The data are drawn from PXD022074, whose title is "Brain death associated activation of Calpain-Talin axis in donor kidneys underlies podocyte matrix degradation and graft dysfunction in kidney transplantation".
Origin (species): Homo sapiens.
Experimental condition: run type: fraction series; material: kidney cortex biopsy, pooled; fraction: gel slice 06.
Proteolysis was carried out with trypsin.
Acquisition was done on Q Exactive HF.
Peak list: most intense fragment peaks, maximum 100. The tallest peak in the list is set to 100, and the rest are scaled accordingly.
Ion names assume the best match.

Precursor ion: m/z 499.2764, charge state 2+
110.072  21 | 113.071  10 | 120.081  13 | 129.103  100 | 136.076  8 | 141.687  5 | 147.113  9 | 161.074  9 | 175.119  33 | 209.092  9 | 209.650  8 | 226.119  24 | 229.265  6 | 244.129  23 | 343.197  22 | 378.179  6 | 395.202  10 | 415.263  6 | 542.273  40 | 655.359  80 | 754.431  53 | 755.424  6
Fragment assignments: 120.081 immonium F, 136.076 immonium Y, 175.119 y1, 226.119 b2-H2O, 244.129 b2, 343.197 b3, 378.179 y3-NH3, 395.202 y3, 542.273 y4, 655.359 y5, 754.431 y6
Top candidate: DKVLFYGR
Estimated confidence: 99%
Modifications: none
Formula: C47H72N12O12
Monoisotopic mass: 996.5393 Da
Precursor error: -1.0 ppm
Bond coverage: 5 of 7
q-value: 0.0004
Protein match: Patatin-like phospholipase domain-containing protein 6 (PNPLA6, Q8IY17)
Residues: 102-109
Neutral mass: 996.538 Da
Order taken from the database: D1-K2, Y6-G7